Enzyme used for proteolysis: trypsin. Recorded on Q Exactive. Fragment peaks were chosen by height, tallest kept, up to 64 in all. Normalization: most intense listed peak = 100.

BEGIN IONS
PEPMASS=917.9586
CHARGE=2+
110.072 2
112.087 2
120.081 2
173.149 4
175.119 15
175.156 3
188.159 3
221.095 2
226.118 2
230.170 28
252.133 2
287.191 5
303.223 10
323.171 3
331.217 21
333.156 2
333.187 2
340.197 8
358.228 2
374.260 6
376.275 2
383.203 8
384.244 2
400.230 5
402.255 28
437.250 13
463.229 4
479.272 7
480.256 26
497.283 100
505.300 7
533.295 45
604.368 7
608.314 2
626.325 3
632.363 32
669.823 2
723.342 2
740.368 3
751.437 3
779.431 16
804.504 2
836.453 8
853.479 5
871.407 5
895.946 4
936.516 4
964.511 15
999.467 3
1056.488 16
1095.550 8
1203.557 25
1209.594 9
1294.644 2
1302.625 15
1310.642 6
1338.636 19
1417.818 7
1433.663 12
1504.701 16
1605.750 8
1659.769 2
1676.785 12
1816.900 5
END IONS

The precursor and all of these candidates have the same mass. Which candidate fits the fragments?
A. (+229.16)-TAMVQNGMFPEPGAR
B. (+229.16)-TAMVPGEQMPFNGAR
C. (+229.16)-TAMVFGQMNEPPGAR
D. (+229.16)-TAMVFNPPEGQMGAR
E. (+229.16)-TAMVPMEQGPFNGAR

(+229.16)-TAMVFGQMNEPPGAR, labeled C. Matched ions (b and y): 12 for A, 9 for B, 22 for C, 11 for D and 9 for E.

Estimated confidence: firm
What each peak is:
112.087	imm(R-NH3)
120.081	imm(F)
175.119	y1
226.118	int. PGA
230.170	tag ion
252.133	int. PPG
303.223	a1
323.171	int. PPGA
331.217	b1
333.156	int. FGQ
374.260	a2
383.203	y4-NH3
384.244	b2-H2O
400.230	y4
402.255	b2
480.256	y5-NH3
497.283	y5
505.300	a3
533.295	b3
604.368	a4
608.314	y6-H2O
626.325	y6
632.363	b4
723.342	y7-NH3
740.368	y7
751.437	a5
779.431	b5
836.453	b6
871.407	y8
936.516	a7
964.511	b7
999.467	y9
1056.488	y10
1095.550	b8
1203.557	y11
1209.594	b9
1302.625	y12
1310.642	a10
1338.636	b10
1433.663	y13
1504.701	y14